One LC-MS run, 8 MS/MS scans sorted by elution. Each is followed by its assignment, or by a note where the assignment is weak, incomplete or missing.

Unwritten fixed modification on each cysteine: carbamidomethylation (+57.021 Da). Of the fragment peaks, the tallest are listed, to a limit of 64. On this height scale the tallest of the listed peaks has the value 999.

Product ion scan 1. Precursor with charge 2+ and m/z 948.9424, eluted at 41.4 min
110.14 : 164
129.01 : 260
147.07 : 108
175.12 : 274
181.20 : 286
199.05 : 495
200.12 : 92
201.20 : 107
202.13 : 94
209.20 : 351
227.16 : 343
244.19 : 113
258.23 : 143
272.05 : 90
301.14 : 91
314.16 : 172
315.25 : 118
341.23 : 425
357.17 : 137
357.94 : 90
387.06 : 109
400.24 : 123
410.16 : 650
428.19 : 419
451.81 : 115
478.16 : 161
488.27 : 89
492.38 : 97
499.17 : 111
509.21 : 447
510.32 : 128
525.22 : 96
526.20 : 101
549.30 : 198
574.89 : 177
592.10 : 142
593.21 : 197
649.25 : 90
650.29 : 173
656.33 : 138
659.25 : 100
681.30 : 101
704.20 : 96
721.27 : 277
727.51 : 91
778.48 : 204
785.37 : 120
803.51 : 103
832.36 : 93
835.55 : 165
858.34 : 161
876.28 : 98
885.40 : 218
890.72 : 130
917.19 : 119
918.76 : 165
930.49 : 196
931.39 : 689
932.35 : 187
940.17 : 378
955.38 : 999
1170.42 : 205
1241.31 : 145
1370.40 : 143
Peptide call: (+42.01)-ALNSVEASQPHQDAMEK
Estimated probability: 90%
Precursor neutral mass: 1895.870 Da; Order not shown by the fragments: A1-L2, V5-E6, S8-Q9, A14-E16
Peak assignments:
110.14 : 164 <imm(H)>
129.01 : 260 <y1-H2O>
147.07 : 108 <y1>
175.12 : 274 <?>
181.20 : 286 <?>
199.05 : 495 <a2>
200.12 : 92 <?>
201.20 : 107 <?>
202.13 : 94 <?>
209.20 : 351 <b2-H2O>
227.16 : 343 <b2>
244.19 : 113 <?>
258.23 : 143 <?>
272.05 : 90 <?>
301.14 : 91 <?>
314.16 : 172 <?>
315.25 : 118 <?>
341.23 : 425 <b3>
357.17 : 137 <?>
357.94 : 90 <?>
387.06 : 109 <?>
400.24 : 123 <a4>
410.16 : 650 <b4-H2O>
428.19 : 419 <b4>
451.81 : 115 <?>
478.16 : 161 <y4>
488.27 : 89 <?>
492.38 : 97 <?>
499.17 : 111 <a5>
509.21 : 447 <b5-H2O>
510.32 : 128 <b5-H2O M+1>
525.22 : 96 <?>
526.20 : 101 <?>
549.30 : 198 <?>
574.89 : 177 <?>
592.10 : 142 <?>
593.21 : 197 <y5>
649.25 : 90 <?>
650.29 : 173 <?>
656.33 : 138 <b6>
659.25 : 100 <?>
681.30 : 101 <?>
704.20 : 96 <?>
721.27 : 277 <y6>
727.51 : 91 <?>
778.48 : 204 <?>
785.37 : 120 <?>
803.51 : 103 <?>
832.36 : 93 <?>
835.55 : 165 <?>
858.34 : 161 <y7>
876.28 : 98 <?>
885.40 : 218 <?>
890.72 : 130 <?>
917.19 : 119 <?>
918.76 : 165 <?>
930.49 : 196 <?>
931.39 : 689 <?>
932.35 : 187 <?>
940.17 : 378 <prec-H2O²⁺>
955.38 : 999 <y8>
1170.42 : 205 <y10>
1241.31 : 145 <?>
1370.40 : 143 <?>

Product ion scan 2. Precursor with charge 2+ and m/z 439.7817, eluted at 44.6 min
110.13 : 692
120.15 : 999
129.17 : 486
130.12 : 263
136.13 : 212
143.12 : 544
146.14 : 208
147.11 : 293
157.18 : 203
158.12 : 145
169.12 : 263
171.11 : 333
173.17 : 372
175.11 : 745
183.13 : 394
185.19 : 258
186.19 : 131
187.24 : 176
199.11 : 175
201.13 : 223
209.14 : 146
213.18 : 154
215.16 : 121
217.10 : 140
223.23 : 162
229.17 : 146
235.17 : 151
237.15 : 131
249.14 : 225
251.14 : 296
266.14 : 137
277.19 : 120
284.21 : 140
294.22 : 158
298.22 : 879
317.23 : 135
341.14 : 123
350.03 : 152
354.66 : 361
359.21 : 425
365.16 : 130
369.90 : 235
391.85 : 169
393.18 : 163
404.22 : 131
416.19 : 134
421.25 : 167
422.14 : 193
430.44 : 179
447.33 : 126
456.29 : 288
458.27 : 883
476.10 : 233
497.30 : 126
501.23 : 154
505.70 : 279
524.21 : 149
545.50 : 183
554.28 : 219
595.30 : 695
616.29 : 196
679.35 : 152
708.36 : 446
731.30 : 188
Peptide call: AVLHVALR
Estimated probability: 90%
Precursor neutral mass: 877.549 Da; Order not shown by the fragments: A1-V2, A6-L7
Peak assignments:
110.13 : 692 <imm(H)>
120.15 : 999 <?>
129.17 : 486 <?>
130.12 : 263 <?>
136.13 : 212 <?>
143.12 : 544 <a2>
146.14 : 208 <?>
147.11 : 293 <?>
157.18 : 203 <?>
158.12 : 145 <?>
169.12 : 263 <?>
171.11 : 333 <b2>
173.17 : 372 <?>
175.11 : 745 <y1>
183.13 : 394 <?>
185.19 : 258 <?>
186.19 : 131 <?>
187.24 : 176 <?>
199.11 : 175 <?>
201.13 : 223 <?>
209.14 : 146 <?>
213.18 : 154 <?>
215.16 : 121 <?>
217.10 : 140 <?>
223.23 : 162 <?>
229.17 : 146 <?>
235.17 : 151 <?>
237.15 : 131 <?>
249.14 : 225 <?>
251.14 : 296 <?>
266.14 : 137 <b3-H2O>
277.19 : 120 <?>
284.21 : 140 <b3>
294.22 : 158 <?>
298.22 : 879 <y5²⁺>
317.23 : 135 <?>
341.14 : 123 <?>
350.03 : 152 <?>
354.66 : 361 <y6²⁺>
359.21 : 425 <y3>
365.16 : 130 <?>
369.90 : 235 <?>
391.85 : 169 <?>
393.18 : 163 <?>
404.22 : 131 <?>
416.19 : 134 <?>
421.25 : 167 <b4>
422.14 : 193 <?>
430.44 : 179 <?>
447.33 : 126 <?>
456.29 : 288 <?>
458.27 : 883 <y4>
476.10 : 233 <?>
497.30 : 126 <?>
501.23 : 154 <?>
505.70 : 279 <?>
524.21 : 149 <?>
545.50 : 183 <?>
554.28 : 219 <?>
595.30 : 695 <y5>
616.29 : 196 <?>
679.35 : 152 <?>
708.36 : 446 <y6>
731.30 : 188 <?>

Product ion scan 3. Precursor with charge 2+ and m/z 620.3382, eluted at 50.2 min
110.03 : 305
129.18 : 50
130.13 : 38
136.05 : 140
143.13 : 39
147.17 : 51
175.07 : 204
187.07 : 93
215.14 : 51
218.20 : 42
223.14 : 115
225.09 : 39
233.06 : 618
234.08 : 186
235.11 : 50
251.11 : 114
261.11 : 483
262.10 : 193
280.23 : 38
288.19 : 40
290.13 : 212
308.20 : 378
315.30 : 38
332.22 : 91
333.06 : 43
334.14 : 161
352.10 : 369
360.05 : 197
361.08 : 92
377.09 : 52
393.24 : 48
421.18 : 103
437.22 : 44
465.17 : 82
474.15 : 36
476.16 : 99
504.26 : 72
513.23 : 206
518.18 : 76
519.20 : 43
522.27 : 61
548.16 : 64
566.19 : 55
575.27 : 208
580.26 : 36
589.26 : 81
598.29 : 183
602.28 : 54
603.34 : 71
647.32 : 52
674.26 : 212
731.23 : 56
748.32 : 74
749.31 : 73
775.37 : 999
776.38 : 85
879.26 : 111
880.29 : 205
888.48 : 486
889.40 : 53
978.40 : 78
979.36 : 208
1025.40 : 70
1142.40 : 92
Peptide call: (+26.02)-TSHITVVVSDR
Estimated probability: 80%
Next best: anything else - 20%
Precursor neutral mass: 1238.662 Da
Peak assignments:
110.03 : 305 <imm(H)>
129.18 : 50 <?>
130.13 : 38 <?>
136.05 : 140 <?>
143.13 : 39 <?>
147.17 : 51 <?>
175.07 : 204 <y1>
187.07 : 93 <a2>
215.14 : 51 <b2>
218.20 : 42 <?>
223.14 : 115 <?>
225.09 : 39 <?>
233.06 : 618 <?>
234.08 : 186 <?>
235.11 : 50 <?>
251.11 : 114 <?>
261.11 : 483 <?>
262.10 : 193 <?>
280.23 : 38 <?>
288.19 : 40 <y5²⁺>
290.13 : 212 <y2>
308.20 : 378 <?>
315.30 : 38 <?>
332.22 : 91 <?>
333.06 : 43 <?>
334.14 : 161 <b3-H2O>
352.10 : 369 <b3>
360.05 : 197 <y3-NH3>
361.08 : 92 <?>
377.09 : 52 <y3>
393.24 : 48 <?>
421.18 : 103 <?>
437.22 : 44 <a4>
465.17 : 82 <b4>
474.15 : 36 <?>
476.16 : 99 <y4>
504.26 : 72 <y9-H2O²⁺>
513.23 : 206 <y9²⁺>
518.18 : 76 <?>
519.20 : 43 <?>
522.27 : 61 <?>
548.16 : 64 <b5-H2O>
566.19 : 55 <b5>
575.27 : 208 <y5>
580.26 : 36 <?>
589.26 : 81 <?>
598.29 : 183 <?>
602.28 : 54 <?>
603.34 : 71 <?>
647.32 : 52 <b6-H2O>
674.26 : 212 <y6>
731.23 : 56 <?>
748.32 : 74 <?>
749.31 : 73 <?>
775.37 : 999 <y7>
776.38 : 85 <y7 M+1>
879.26 : 111 <?>
880.29 : 205 <?>
888.48 : 486 <y8>
889.40 : 53 <y8 M+1>
978.40 : 78 <?>
979.36 : 208 <?>
1025.40 : 70 <y9>
1142.40 : 92 <?>

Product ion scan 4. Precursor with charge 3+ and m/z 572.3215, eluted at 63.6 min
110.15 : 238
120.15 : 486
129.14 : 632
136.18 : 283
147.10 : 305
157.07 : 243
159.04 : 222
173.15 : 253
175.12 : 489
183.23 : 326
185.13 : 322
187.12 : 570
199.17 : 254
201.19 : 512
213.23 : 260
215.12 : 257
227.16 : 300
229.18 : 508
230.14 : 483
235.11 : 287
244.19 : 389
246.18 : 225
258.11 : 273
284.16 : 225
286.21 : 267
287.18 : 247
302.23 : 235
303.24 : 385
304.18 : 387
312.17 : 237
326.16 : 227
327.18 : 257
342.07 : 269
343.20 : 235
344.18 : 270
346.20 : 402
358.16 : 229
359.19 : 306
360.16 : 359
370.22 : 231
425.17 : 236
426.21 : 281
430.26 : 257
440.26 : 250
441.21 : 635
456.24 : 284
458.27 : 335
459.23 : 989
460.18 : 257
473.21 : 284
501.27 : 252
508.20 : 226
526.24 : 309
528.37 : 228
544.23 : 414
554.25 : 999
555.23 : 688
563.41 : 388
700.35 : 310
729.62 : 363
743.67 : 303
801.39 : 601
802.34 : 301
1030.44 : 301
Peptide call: IDVDKLTQTQLINGR as its M+1 isotope
Estimated probability: 98%
Precursor neutral mass: 1713.943 Da (M+1 peak); Order not shown by the fragments: I1-D2, V3-K5, T7-Q8, Q10-L11, N13-G14
Peak assignments:
110.15 : 238 <?>
120.15 : 486 <?>
129.14 : 632 <?>
136.18 : 283 <?>
147.10 : 305 <?>
157.07 : 243 <y1-H2O>
159.04 : 222 <?>
173.15 : 253 <?>
175.12 : 489 <y1>
183.23 : 326 <?>
185.13 : 322 <?>
187.12 : 570 <?>
199.17 : 254 <?>
201.19 : 512 <a2>
213.23 : 260 <?>
215.12 : 257 <y2-NH3>
227.16 : 300 <?>
229.18 : 508 <b2>
230.14 : 483 <?>
235.11 : 287 <?>
244.19 : 389 <?>
246.18 : 225 <?>
258.11 : 273 <?>
284.16 : 225 <?>
286.21 : 267 <b5²⁺>
287.18 : 247 <?>
302.23 : 235 <?>
303.24 : 385 <?>
304.18 : 387 <?>
312.17 : 237 <?>
326.16 : 227 <?>
327.18 : 257 <?>
342.07 : 269 <?>
343.20 : 235 <?>
344.18 : 270 <?>
346.20 : 402 <y3>
358.16 : 229 <?>
359.19 : 306 <?>
360.16 : 359 <?>
370.22 : 231 <?>
425.17 : 236 <b4-H2O>
426.21 : 281 <?>
430.26 : 257 <?>
440.26 : 250 <?>
441.21 : 635 <y4-H2O>
456.24 : 284 <y8-H2O²⁺>
458.27 : 335 <?>
459.23 : 989 <y4>
460.18 : 257 <y4 M+1>
473.21 : 284 <?>
501.27 : 252 <?>
508.20 : 226 <b9²⁺>
526.24 : 309 <?>
528.37 : 228 <?>
544.23 : 414 <?>
554.25 : 999 <b5-NH3 or y5-H2O>
555.23 : 688 <?>
563.41 : 388 <?>
700.35 : 310 <y6>
729.62 : 363 <?>
743.67 : 303 <y13²⁺>
801.39 : 601 <y7>
802.34 : 301 <y7 M+1>
1030.44 : 301 <y9>

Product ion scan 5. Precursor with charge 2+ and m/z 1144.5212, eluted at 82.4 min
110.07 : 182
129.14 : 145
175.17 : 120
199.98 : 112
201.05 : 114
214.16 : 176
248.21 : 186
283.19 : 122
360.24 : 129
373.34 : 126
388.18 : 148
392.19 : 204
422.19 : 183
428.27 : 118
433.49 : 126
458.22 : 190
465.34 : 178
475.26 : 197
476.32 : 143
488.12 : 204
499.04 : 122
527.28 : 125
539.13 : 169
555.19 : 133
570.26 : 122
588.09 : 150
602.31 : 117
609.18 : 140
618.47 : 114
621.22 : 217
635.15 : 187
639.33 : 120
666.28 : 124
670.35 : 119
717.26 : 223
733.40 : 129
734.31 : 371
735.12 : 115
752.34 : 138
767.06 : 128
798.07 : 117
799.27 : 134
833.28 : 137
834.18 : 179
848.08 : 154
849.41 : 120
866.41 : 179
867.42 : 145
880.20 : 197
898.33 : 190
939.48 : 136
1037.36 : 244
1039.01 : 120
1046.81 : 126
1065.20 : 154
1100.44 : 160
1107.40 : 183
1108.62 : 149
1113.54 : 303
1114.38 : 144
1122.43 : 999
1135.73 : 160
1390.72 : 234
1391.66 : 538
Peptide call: VNEDEM(+15.99)YPGEAGIDIYN(+0.98)LTK
Estimated probability: 90%
Precursor neutral mass: 2287.028 Da; Order not shown by the fragments: V1-N2, E3-D4, E5-M6, P8-E10, A11-D14, N17-L18, T19-K20
Peak assignments:
110.07 : 182 <?>
129.14 : 145 <y1-H2O>
175.17 : 120 <?>
199.98 : 112 <?>
201.05 : 114 <?>
214.16 : 176 <b2>
248.21 : 186 <y2>
283.19 : 122 <?>
360.24 : 129 <?>
373.34 : 126 <?>
388.18 : 148 <?>
392.19 : 204 <?>
422.19 : 183 <?>
428.27 : 118 <?>
433.49 : 126 <?>
458.22 : 190 <b4>
465.34 : 178 <?>
475.26 : 197 <?>
476.32 : 143 <y4>
488.12 : 204 <?>
499.04 : 122 <?>
527.28 : 125 <?>
539.13 : 169 <?>
555.19 : 133 <?>
570.26 : 122 <b5-NH3>
588.09 : 150 <?>
602.31 : 117 <?>
609.18 : 140 <?>
618.47 : 114 <?>
621.22 : 217 <?>
635.15 : 187 <?>
639.33 : 120 <y5>
666.28 : 124 <?>
670.35 : 119 <?>
717.26 : 223 <b6-NH3>
733.40 : 129 <?>
734.31 : 371 <b6>
735.12 : 115 <b6 M+1>
752.34 : 138 <y6>
767.06 : 128 <?>
798.07 : 117 <?>
799.27 : 134 <?>
833.28 : 137 <?>
834.18 : 179 <?>
848.08 : 154 <?>
849.41 : 120 <?>
866.41 : 179 <?>
867.42 : 145 <?>
880.20 : 197 <?>
898.33 : 190 <?>
939.48 : 136 <?>
1037.36 : 244 <?>
1039.01 : 120 <?>
1046.81 : 126 <?>
1065.20 : 154 <?>
1100.44 : 160 <?>
1107.40 : 183 <?>
1108.62 : 149 <y10>
1113.54 : 303 <?>
1114.38 : 144 <?>
1122.43 : 999 <?>
1135.73 : 160 <prec-H2O²⁺>
1390.72 : 234 <?>
1391.66 : 538 <y13>

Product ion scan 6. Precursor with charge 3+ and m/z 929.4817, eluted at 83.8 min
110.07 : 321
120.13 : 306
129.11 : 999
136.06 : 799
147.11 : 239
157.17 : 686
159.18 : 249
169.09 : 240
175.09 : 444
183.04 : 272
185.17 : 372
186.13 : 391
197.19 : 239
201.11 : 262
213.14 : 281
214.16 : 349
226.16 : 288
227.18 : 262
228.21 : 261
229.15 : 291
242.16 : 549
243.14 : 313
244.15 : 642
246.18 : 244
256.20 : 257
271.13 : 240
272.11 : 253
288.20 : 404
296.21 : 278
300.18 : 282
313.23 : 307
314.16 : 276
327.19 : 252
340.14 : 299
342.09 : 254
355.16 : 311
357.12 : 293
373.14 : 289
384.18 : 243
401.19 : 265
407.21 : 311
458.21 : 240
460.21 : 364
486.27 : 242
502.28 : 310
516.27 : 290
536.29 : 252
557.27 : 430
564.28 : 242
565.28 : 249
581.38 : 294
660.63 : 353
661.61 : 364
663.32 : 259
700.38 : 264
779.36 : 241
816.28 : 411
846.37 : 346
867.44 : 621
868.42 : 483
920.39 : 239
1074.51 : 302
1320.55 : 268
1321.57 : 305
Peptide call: AIYDQSVESDSGLVPDIKPNVPWVR as its M+2 isotope
Estimated probability: 90%
Precursor neutral mass: 2785.423 Da (M+2 peak); Order not shown by the fragments: A1-I2, Y3-Q5, S6-K18, P19-V21, W23-V24
Peak assignments:
110.07 : 321 <?>
120.13 : 306 <?>
129.11 : 999 <?>
136.06 : 799 <imm(Y)>
147.11 : 239 <?>
157.17 : 686 <a2 or y1-H2O>
159.18 : 249 <imm(W)>
169.09 : 240 <?>
175.09 : 444 <y1>
183.04 : 272 <?>
185.17 : 372 <b2>
186.13 : 391 <?>
197.19 : 239 <?>
201.11 : 262 <?>
213.14 : 281 <?>
214.16 : 349 <?>
226.16 : 288 <?>
227.18 : 262 <?>
228.21 : 261 <?>
229.15 : 291 <?>
242.16 : 549 <?>
243.14 : 313 <?>
244.15 : 642 <?>
246.18 : 244 <?>
256.20 : 257 <y2-H2O>
271.13 : 240 <?>
272.11 : 253 <?>
288.20 : 404 <?>
296.21 : 278 <b5²⁺>
300.18 : 282 <?>
313.23 : 307 <?>
314.16 : 276 <?>
327.19 : 252 <?>
340.14 : 299 <?>
342.09 : 254 <?>
355.16 : 311 <?>
357.12 : 293 <?>
373.14 : 289 <?>
384.18 : 243 <?>
401.19 : 265 <?>
407.21 : 311 <?>
458.21 : 240 <?>
460.21 : 364 <y3>
486.27 : 242 <?>
502.28 : 310 <?>
516.27 : 290 <?>
536.29 : 252 <?>
557.27 : 430 <y4>
564.28 : 242 <?>
565.28 : 249 <?>
581.38 : 294 <?>
660.63 : 353 <?>
661.61 : 364 <?>
663.32 : 259 <?>
700.38 : 264 <?>
779.36 : 241 <?>
816.28 : 411 <?>
846.37 : 346 <?>
867.44 : 621 <y7>
868.42 : 483 <?>
920.39 : 239 <?>
1074.51 : 302 <?>
1320.55 : 268 <?>
1321.57 : 305 <?>

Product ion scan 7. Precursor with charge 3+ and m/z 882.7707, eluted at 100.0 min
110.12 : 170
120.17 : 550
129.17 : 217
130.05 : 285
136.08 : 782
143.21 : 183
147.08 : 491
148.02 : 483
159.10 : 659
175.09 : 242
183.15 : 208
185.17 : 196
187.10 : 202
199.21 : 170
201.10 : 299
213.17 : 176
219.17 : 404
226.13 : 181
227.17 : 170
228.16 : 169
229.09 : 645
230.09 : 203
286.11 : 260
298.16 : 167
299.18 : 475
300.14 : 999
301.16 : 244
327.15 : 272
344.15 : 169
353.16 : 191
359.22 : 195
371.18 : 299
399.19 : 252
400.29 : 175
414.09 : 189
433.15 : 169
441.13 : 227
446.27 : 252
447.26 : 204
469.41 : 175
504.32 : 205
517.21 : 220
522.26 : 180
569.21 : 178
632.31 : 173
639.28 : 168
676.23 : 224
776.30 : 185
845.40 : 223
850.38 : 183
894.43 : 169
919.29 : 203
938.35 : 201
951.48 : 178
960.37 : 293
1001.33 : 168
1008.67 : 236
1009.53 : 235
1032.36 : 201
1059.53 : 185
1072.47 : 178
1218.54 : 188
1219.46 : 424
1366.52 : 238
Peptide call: YYNPAIHAAAFALPQYLHDALSAQ(+0.98)
Estimated probability: 60%
Next best: anything else - 40%
Precursor neutral mass: 2645.290 Da
Peak assignments:
110.12 : 170 <imm(H)>
120.17 : 550 <imm(F)>
129.17 : 217 <?>
130.05 : 285 <y1-H2O>
136.08 : 782 <imm(Y)>
143.21 : 183 <?>
147.08 : 491 <?>
148.02 : 483 <y1>
159.10 : 659 <?>
175.09 : 242 <?>
183.15 : 208 <?>
185.17 : 196 <?>
187.10 : 202 <?>
199.21 : 170 <?>
201.10 : 299 <y2-H2O>
213.17 : 176 <?>
219.17 : 404 <y2>
226.13 : 181 <?>
227.17 : 170 <?>
228.16 : 169 <?>
229.09 : 645 <?>
230.09 : 203 <?>
286.11 : 260 <?>
298.16 : 167 <?>
299.18 : 475 <a2>
300.14 : 999 <?>
301.16 : 244 <?>
327.15 : 272 <b2>
344.15 : 169 <?>
353.16 : 191 <?>
359.22 : 195 <?>
371.18 : 299 <?>
399.19 : 252 <?>
400.29 : 175 <?>
414.09 : 189 <?>
433.15 : 169 <?>
441.13 : 227 <b3>
446.27 : 252 <?>
447.26 : 204 <?>
469.41 : 175 <?>
504.32 : 205 <?>
517.21 : 220 <?>
522.26 : 180 <?>
569.21 : 178 <?>
632.31 : 173 <?>
639.28 : 168 <?>
676.23 : 224 <?>
776.30 : 185 <?>
845.40 : 223 <?>
850.38 : 183 <?>
894.43 : 169 <y17²⁺>
919.29 : 203 <?>
938.35 : 201 <?>
951.48 : 178 <?>
960.37 : 293 <?>
1001.33 : 168 <?>
1008.67 : 236 <?>
1009.53 : 235 <?>
1032.36 : 201 <?>
1059.53 : 185 <?>
1072.47 : 178 <b10>
1218.54 : 188 <?>
1219.46 : 424 <b11>
1366.52 : 238 <?>

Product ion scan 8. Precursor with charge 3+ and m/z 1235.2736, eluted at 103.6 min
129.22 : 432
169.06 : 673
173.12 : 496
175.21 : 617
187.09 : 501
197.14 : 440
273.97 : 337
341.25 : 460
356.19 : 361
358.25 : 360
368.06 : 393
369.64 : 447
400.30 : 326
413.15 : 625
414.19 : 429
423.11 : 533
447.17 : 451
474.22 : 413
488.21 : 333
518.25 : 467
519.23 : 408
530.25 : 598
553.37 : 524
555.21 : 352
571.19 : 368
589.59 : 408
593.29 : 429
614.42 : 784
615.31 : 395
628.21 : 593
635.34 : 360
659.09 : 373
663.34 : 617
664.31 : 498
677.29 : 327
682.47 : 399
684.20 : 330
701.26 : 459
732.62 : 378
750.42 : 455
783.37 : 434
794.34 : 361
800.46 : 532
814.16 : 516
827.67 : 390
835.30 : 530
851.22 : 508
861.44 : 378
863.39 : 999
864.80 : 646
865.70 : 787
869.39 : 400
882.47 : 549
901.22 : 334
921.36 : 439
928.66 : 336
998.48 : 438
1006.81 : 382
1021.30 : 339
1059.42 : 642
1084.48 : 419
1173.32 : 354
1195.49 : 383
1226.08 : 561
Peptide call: MQTHHDLPVPAVSEGELVAEGYDLDALLNQHFR as its M+2 isotope
Estimated probability: 90%
Precursor neutral mass: 3702.799 Da (M+2 peak); Order not shown by the fragments: M1-H5, D6-L7, P8-V9, P10-G15, V18-A19, E20-D25, A26-L27, N29-F32
Peak assignments:
129.22 : 432 <?>
169.06 : 673 <?>
173.12 : 496 <?>
175.21 : 617 <y1>
187.09 : 501 <?>
197.14 : 440 <?>
273.97 : 337 <?>
341.25 : 460 <?>
356.19 : 361 <?>
358.25 : 360 <?>
368.06 : 393 <?>
369.64 : 447 <?>
400.30 : 326 <?>
413.15 : 625 <?>
414.19 : 429 <?>
423.11 : 533 <?>
447.17 : 451 <?>
474.22 : 413 <?>
488.21 : 333 <?>
518.25 : 467 <?>
519.23 : 408 <?>
530.25 : 598 <b9²⁺>
553.37 : 524 <?>
555.21 : 352 <?>
571.19 : 368 <?>
589.59 : 408 <?>
593.29 : 429 <?>
614.42 : 784 <?>
615.31 : 395 <?>
628.21 : 593 <?>
635.34 : 360 <b5>
659.09 : 373 <?>
663.34 : 617 <?>
664.31 : 498 <?>
677.29 : 327 <?>
682.47 : 399 <?>
684.20 : 330 <?>
701.26 : 459 <y5>
732.62 : 378 <?>
750.42 : 455 <?>
783.37 : 434 <?>
794.34 : 361 <?>
800.46 : 532 <b15²⁺>
814.16 : 516 <y6>
827.67 : 390 <?>
835.30 : 530 <?>
851.22 : 508 <?>
861.44 : 378 <?>
863.39 : 999 <b7>
864.80 : 646 <b16²⁺>
865.70 : 787 <?>
869.39 : 400 <?>
882.47 : 549 <?>
901.22 : 334 <?>
921.36 : 439 <b17²⁺>
928.66 : 336 <?>
998.48 : 438 <y8>
1006.81 : 382 <b19²⁺>
1021.30 : 339 <?>
1059.42 : 642 <b9>
1084.48 : 419 <?>
1173.32 : 354 <?>
1195.49 : 383 <?>
1226.08 : 561 <?>

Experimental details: The sample is from Salmonella phage SPN3US. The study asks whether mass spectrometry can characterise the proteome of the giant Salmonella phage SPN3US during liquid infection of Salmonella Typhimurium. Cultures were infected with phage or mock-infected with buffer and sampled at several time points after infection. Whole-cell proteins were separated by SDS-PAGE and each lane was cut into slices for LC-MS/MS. Sample details: material: cells; medium: M9CA medium with glucose. Digestion enzyme: trypsin. The mass spectrometer used for acquisition was Orbitrap Fusion Lumos. The fragment scans are low resolution (about ±0.5 m/z).